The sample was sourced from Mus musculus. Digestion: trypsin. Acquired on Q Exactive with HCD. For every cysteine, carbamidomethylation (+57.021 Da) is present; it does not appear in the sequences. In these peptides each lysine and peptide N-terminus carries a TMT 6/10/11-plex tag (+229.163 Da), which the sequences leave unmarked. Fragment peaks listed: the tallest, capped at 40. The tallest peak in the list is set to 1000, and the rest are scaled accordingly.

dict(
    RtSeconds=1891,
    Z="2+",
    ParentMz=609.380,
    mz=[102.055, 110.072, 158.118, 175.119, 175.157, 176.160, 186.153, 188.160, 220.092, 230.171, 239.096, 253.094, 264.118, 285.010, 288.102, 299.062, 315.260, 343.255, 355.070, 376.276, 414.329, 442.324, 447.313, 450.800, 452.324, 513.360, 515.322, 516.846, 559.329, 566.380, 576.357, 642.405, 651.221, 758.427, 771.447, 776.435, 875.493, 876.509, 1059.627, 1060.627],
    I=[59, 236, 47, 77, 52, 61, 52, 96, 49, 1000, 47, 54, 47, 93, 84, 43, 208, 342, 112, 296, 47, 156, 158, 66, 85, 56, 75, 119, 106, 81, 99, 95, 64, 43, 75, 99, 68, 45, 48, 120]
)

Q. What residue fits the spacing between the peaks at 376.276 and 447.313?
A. The interval measures 71.037 and matches alanine (A), residue mass 71.037.

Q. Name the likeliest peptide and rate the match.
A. LVAEEAK (0.95)

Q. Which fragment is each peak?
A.
mz,ion
102.055,immonium E
230.171,whole tag
315.260,a1
343.255,b1
376.276,y1
414.329,a2
442.324,b2
447.313,y2
513.360,b3
559.329,y3-NH3
576.357,y3
642.405,b4
758.427,y5-H2O
771.447,b5
776.435,y5

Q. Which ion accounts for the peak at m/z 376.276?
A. The signal at m/z 376.276 is annotated y1: the last residue (K), charge 1+.

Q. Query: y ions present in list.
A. y1, y2, y3 and y5.